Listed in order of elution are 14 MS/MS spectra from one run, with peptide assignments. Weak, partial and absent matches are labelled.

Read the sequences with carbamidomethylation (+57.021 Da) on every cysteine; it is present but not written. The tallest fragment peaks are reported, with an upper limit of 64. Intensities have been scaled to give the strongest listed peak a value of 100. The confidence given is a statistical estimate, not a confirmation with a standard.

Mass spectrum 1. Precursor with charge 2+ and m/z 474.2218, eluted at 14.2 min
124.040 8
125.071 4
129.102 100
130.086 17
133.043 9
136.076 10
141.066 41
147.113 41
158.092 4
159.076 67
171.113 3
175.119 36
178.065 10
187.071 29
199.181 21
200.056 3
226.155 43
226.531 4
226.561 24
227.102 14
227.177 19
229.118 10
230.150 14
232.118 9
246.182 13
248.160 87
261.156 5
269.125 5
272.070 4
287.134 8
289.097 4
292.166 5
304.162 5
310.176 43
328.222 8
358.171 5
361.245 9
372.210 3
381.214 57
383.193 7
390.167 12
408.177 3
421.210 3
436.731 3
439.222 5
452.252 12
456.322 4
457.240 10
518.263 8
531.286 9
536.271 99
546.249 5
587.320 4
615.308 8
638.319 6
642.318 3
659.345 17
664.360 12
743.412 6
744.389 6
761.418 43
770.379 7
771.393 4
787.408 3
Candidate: CQQNLER (leaning, 80%)
Fragment matches:
| m/z | ion |
|---|---|
| 175.12 | y1 |
| 304.16 | y2 |
| 531.29 | y4 |
| 659.35 | y5 |
| 787.41 | y6 |
| 289.10 | b2 |
| 158.09 | y1-17 |
| 287.13 | y2-17 |
| 642.32 | y5-17 |
| 770.38 | y6-17 |
| 272.07 | b2-17 |
| 133.04 | a1 |

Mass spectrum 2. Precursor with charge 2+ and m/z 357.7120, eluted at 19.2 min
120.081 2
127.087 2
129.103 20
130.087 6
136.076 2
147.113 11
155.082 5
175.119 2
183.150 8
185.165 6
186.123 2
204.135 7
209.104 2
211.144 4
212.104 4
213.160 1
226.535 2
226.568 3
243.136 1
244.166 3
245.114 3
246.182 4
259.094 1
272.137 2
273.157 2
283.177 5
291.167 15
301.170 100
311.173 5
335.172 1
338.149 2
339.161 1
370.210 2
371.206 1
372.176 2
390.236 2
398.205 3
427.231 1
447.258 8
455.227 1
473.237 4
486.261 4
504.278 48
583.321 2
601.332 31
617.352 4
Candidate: LPGGVSGK (confident, 99%)
Fragment matches:
| m/z | ion |
|---|---|
| 147.11 | y1 |
| 204.14 | y2 |
| 291.17 | y3 |
| 390.24 | y4 |
| 447.26 | y5 |
| 504.28 | y6 |
| 601.33 | y7 |
| 301.17 | y7^2 |
| 211.14 | b2 |
| 129.10 | y1-18 |
| 130.09 | y1-17 |
| 186.12 | y2-18 |
| 273.16 | y3-18 |
| 583.32 | y7-18 |
| 183.15 | a2 |
| 127.09 | int(PG-28) |
| 155.08 | int(PG) |
| 212.10 | int(PGG) |
| 311.17 | int(PGGV) |
| 398.21 | int(PGGVS) |
| 455.23 | int(PGGVSG) |

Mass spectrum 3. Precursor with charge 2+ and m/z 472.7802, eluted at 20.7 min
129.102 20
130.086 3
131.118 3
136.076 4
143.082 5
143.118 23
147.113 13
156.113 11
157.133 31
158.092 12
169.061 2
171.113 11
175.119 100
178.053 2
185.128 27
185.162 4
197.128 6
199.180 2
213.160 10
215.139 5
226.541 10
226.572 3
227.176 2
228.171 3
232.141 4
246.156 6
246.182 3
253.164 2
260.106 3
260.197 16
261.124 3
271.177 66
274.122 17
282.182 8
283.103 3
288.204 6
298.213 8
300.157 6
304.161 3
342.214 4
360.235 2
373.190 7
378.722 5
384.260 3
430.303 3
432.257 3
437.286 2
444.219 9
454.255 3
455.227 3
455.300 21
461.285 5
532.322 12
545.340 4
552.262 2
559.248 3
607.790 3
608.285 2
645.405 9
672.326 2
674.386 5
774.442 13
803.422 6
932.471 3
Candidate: GIEIATGKR (fairly confident, 90%)
Fragment matches:
| m/z | ion |
|---|---|
| 175.12 | y1 |
| 360.24 | y3 |
| 461.29 | y4 |
| 532.32 | y5 |
| 645.41 | y6 |
| 774.44 | y7 |
| 171.11 | b2 |
| 300.16 | b3 |
| 158.09 | y1-17 |
| 378.72 | y7-18^2 |
| 143.12 | a2 |
Further peaks fit a co-eluting peptide: AIEGNEEEIKER (3+), giving b2 185.13, y2 304.16, y3 432.26, y4 545.34, y5 674.39, y6 803.42, y7 932.47

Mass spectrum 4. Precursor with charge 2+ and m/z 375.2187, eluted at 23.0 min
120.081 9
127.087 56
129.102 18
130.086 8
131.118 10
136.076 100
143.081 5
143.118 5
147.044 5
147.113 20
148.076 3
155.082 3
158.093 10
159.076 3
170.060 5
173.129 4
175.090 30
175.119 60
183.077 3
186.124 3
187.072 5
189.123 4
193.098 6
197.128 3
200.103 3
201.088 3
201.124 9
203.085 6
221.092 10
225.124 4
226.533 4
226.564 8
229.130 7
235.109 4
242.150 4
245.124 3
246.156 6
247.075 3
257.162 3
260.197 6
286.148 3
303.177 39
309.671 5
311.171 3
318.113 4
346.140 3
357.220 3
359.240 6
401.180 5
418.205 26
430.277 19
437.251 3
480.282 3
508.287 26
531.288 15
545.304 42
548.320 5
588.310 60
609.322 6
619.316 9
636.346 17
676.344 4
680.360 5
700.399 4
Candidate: unassigned

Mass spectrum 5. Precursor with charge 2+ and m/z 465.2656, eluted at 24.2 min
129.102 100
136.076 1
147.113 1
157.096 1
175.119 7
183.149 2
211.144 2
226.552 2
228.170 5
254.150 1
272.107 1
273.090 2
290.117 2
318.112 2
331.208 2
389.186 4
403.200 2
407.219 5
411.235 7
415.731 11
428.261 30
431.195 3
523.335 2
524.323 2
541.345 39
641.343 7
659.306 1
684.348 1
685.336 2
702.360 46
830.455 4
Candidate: no confident match

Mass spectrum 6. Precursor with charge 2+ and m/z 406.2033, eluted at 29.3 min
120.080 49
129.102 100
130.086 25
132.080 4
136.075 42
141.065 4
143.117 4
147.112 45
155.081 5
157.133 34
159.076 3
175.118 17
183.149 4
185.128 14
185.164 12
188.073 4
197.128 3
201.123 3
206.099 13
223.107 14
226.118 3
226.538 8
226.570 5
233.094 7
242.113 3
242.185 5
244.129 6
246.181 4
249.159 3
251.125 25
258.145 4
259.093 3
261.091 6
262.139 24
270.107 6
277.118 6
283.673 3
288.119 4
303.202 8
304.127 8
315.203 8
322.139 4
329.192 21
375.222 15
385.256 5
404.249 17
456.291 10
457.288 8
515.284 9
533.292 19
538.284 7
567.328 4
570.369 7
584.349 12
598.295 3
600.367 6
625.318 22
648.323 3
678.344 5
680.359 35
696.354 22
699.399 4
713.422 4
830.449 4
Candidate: MFETGVK (confident, 98%)
Fragment matches:
| m/z | ion |
|---|---|
| 147.11 | y1 |
| 246.18 | y2 |
| 303.20 | y3 |
| 404.25 | y4 |
| 533.29 | y5 |
| 680.36 | y6 |
| 129.10 | y1-18 |
| 130.09 | y1-17 |
| 515.28 | y5-18 |
| 258.15 | y5-18^2 |
| 270.11 | int(ETG-18) |
| 288.12 | int(ETG) |
| 120.08 | Imm-F |
Further peaks fit a co-eluting peptide: MEEMELKPGR (3+), giving y1 175.12, b2 261.09, y3 329.19, y4 457.29, y5 570.37, y7 830.45

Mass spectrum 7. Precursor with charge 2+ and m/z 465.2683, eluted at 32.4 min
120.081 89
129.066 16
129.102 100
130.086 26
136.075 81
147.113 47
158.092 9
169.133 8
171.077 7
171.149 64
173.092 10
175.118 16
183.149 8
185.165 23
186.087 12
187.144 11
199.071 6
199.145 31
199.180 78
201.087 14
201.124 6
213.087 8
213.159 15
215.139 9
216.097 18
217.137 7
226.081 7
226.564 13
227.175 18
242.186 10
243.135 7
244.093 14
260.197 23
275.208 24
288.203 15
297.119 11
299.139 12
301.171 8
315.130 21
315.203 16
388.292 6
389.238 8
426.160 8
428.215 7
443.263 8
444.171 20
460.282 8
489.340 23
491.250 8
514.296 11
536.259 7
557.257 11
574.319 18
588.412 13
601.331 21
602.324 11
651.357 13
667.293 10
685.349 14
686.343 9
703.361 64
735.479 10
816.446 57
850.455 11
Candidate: ILENAEIK (confident, 99%)
Fragment matches:
| m/z | ion |
|---|---|
| 147.11 | y1 |
| 260.20 | y2 |
| 389.24 | y3 |
| 574.32 | y5 |
| 703.36 | y6 |
| 816.45 | y7 |
| 227.18 | b2 |
| 129.10 | y1-18 |
| 130.09 | y1-17 |
| 242.19 | y2-18 |
| 685.35 | y6-18 |
| 199.18 | a2 |
| 297.12 | int(ENA-18) |
| 315.13 | int(ENA) |
| 428.22 | int(LENA) |
| 444.17 | int(ENAE) |
Further peaks fit a co-eluting peptide: VVVLMAQHAGAPAK (3+), giving b2 199.15, y3 315.20, y5 443.26, y6 514.30, y7 651.36, y9 850.46

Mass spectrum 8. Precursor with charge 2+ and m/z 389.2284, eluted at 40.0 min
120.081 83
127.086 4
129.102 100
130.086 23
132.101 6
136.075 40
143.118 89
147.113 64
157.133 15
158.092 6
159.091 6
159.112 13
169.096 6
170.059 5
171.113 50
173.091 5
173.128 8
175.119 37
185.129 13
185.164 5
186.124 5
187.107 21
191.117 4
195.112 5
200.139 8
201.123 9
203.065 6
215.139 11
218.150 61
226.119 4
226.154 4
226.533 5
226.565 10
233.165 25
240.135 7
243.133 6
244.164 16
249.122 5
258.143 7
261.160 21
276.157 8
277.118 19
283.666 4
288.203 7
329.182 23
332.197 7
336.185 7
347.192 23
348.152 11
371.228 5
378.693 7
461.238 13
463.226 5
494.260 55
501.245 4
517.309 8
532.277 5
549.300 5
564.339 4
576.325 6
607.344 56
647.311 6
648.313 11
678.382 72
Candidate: VAIFEAK (confident, 98%)
Fragment matches:
| m/z | ion |
|---|---|
| 147.11 | y1 |
| 218.15 | y2 |
| 347.19 | y3 |
| 494.26 | y4 |
| 607.34 | y5 |
| 678.38 | y6 |
| 171.11 | b2 |
| 129.10 | y1-18 |
| 130.09 | y1-17 |
| 200.14 | y2-18 |
| 201.12 | y2-17 |
| 329.18 | y3-18 |
| 143.12 | a2 |
| 157.13 | int(AI-28) |
| 185.13 | int(AI) |
| 233.17 | int(IF-28) |
| 249.12 | int(FE-28) |
| 261.16 | int(IF) |
| 277.12 | int(FE) |
| 332.20 | int(AIF) |
| 348.15 | int(FEA) |
| 461.24 | int(AIFE) |
| 120.08 | Imm-F |

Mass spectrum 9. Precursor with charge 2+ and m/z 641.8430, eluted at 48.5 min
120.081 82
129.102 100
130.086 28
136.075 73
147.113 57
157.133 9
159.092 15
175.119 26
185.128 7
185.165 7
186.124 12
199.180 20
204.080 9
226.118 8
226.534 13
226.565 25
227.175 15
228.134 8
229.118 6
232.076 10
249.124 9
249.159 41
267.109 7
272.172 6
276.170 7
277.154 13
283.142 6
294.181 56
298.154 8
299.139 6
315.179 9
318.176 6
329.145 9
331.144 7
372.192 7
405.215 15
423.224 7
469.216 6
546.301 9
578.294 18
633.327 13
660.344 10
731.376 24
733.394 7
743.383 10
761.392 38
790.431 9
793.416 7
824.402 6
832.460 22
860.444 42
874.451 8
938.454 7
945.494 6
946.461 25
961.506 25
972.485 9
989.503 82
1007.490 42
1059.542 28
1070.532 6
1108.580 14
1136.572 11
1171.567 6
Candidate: RLFENTVEFK (fairly confident, 95%)
Fragment matches:
| m/z | ion |
|---|---|
| 147.11 | y1 |
| 294.18 | y2 |
| 423.22 | y3 |
| 546.30 | b4 |
| 660.34 | b5 |
| 761.39 | b6 |
| 989.50 | b8 |
| 1136.57 | b9 |
| 129.10 | y1-18 |
| 130.09 | y1-17 |
| 276.17 | y2-18 |
| 277.15 | y2-17 |
| 405.22 | y3-18 |
| 743.38 | b6-18 |
| 372.19 | b6-18^2 |
| 972.49 | b8-17 |
| 733.39 | a6 |
| 961.51 | a8 |
| 1108.58 | a9 |
| 633.33 | parent-17^2 |
| 120.08 | Imm-F |

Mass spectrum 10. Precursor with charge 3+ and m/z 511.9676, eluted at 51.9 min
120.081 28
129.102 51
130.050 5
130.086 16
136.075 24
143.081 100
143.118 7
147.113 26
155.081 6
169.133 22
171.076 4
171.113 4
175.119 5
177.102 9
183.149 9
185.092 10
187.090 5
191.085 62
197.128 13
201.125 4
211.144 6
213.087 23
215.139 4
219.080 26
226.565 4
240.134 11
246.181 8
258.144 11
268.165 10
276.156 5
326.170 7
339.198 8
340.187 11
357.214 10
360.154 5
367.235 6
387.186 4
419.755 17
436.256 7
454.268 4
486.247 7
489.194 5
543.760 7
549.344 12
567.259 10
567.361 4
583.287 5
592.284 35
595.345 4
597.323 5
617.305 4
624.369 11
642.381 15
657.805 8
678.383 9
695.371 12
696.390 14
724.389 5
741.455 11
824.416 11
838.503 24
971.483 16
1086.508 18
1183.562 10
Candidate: EKVPLEPVEPGIVK (confident, 99%)
Fragment matches:
| m/z | ion |
|---|---|
| 147.11 | y1 |
| 246.18 | y2 |
| 642.38 | y6 |
| 741.46 | y7 |
| 838.50 | y8 |
| 419.76 | y8^2 |
| 258.14 | b2 |
| 357.21 | b3 |
| 454.27 | b4 |
| 696.39 | b6 |
| 129.10 | y1-18 |
| 130.09 | y1-17 |
| 624.37 | y6-18 |
| 240.13 | b2-18 |
| 339.20 | b3-18 |
| 340.19 | b3-17 |
| 436.26 | b4-18 |
| 549.34 | b5-18 |
| 678.38 | b6-18 |
| 268.17 | int(PGI) |
| 326.17 | int(EPV) |
| 367.24 | int(PGIV) |
Further peaks fit a co-eluting peptide: SMMPDFEKYQEK (3+), giving b2 219.08, y2 276.16, y5 695.37, y6 824.42, y7 971.48, y8 1086.51, y9 1183.56

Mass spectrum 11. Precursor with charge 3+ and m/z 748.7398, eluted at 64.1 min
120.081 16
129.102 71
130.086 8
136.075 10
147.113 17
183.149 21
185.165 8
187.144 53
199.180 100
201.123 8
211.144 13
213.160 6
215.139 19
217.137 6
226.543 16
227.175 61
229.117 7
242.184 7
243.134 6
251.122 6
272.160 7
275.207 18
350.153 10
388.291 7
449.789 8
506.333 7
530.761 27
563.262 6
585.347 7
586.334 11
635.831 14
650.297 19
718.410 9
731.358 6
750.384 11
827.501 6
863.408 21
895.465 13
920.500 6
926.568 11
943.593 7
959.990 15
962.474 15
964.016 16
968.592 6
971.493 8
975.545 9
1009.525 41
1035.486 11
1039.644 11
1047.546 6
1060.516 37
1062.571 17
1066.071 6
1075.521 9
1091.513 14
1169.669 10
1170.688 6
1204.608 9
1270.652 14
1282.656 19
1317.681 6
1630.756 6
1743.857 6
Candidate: unknown

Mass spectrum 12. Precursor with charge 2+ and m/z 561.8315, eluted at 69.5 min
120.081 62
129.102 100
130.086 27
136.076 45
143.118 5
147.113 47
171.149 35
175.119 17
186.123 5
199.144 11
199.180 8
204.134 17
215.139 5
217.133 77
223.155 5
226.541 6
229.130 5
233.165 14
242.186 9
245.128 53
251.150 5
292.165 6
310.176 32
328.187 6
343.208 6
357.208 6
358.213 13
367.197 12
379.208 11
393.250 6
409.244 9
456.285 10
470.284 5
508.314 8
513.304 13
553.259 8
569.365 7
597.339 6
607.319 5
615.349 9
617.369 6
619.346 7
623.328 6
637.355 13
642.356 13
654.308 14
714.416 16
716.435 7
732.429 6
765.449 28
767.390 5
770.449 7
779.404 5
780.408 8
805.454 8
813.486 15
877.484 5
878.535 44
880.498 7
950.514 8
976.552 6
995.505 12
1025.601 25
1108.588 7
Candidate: MLIKLFETK (tentative, 45%)
Fragment matches:
| m/z | ion |
|---|---|
| 147.11 | y1 |
| 637.36 | y5 |
| 765.45 | y6 |
| 878.54 | y7 |
| 245.13 | b2 |
| 358.21 | b3 |
| 976.55 | b8 |
| 129.10 | y1-18 |
| 130.09 | y1-17 |
| 619.35 | y5-18 |
| 310.18 | y5-18^2 |
| 217.13 | a2 |
| 242.19 | int(IK) |
| 120.08 | Imm-F |
Further peaks fit a co-eluting peptide: VVLQHIDLLTGEYGK (3+), giving b2 199.14, y2 204.13, y3 367.20, y5 553.26, y6 654.31, y7 767.39, b7 805.45, y9 995.51, y10 1108.59

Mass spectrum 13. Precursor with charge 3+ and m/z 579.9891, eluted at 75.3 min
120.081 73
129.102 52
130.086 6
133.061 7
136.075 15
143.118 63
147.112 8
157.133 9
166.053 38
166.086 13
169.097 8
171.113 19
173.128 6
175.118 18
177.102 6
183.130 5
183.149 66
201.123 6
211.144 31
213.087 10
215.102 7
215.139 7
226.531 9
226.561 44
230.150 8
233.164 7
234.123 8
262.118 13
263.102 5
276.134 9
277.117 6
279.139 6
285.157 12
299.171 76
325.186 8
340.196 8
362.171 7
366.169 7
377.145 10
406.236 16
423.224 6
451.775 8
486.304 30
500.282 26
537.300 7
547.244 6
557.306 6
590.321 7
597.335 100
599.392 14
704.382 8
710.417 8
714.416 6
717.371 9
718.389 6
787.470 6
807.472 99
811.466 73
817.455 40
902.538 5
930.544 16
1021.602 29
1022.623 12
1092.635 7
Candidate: no reliable match
Some peaks fit a peptide that may have been co-isolated: TGKVGFIGGIPIPPVER (3+), giving y1 175.12, y4 500.28, y5 597.34, y6 710.42, y7 807.47, b9 817.46, b10 930.54

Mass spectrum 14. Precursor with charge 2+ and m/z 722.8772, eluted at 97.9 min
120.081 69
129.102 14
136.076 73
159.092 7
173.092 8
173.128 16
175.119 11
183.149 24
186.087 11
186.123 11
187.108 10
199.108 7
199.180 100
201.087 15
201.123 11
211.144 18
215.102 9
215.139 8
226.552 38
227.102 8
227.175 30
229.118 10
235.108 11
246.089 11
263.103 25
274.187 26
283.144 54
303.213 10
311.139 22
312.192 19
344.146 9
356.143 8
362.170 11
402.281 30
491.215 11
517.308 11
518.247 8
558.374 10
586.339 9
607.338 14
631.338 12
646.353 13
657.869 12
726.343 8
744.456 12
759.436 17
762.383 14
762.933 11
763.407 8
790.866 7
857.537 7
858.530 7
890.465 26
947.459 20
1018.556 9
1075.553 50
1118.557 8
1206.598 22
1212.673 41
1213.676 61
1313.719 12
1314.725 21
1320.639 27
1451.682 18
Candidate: no confident match
Some peaks fit a peptide that may have been co-isolated: YFAEEPITPEELWAALRK (3+), giving y2 303.21, b2 311.14, y5 558.37, y6 744.46, y7 857.54, y10 1212.67, y11 1313.72

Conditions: The sample under study is from Fervidobacterium pennivorans DSM 9078. Proteins were proteolysed with trypsin. Instrument of acquisition: Orbitrap Exploris 480.